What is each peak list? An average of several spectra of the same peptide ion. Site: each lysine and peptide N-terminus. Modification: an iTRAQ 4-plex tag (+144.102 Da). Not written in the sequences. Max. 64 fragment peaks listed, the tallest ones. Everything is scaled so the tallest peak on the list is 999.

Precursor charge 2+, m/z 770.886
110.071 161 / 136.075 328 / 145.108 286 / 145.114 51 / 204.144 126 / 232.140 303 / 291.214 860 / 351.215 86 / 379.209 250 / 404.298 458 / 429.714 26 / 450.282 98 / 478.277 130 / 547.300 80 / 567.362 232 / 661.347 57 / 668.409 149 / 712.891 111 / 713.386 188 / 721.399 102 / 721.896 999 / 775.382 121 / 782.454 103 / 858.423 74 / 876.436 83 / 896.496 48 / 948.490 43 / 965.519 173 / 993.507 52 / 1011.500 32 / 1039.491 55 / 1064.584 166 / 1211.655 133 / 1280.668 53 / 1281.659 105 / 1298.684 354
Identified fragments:
291.214,y1 +K
404.298,y2 +L
567.362,y3 +Y
668.409,y4 +T
782.454,y5 +N
896.496,y6 +N
232.140,b1 +S
379.209,b2 +F
478.277,b3 +V
965.519,y7-H3PO4
1064.584,y8-H3PO4
1211.655,y9-H3PO4
547.300,b4-H3PO4
661.347,b5-H3PO4
775.382,b6-H3PO4
876.436,b7-H3PO4
1039.491,b8-H3PO4
204.144,a1
351.215,a2
450.282,a3
721.896,p-H3PO4(2+)
136.075,Imm-Y
145.108,intact tag
Proposed peptide: SFVS(ph)NNTYLK
Conf.: 0.99
Elemental formula: C61[13C]6H106N15[15N]2O22P; Theoretical neutral mass: 1539.7578 Da; Matched intensity: 80%

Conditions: Biological source: Plasmodium falciparum. The experiment used HCD for fragmentation.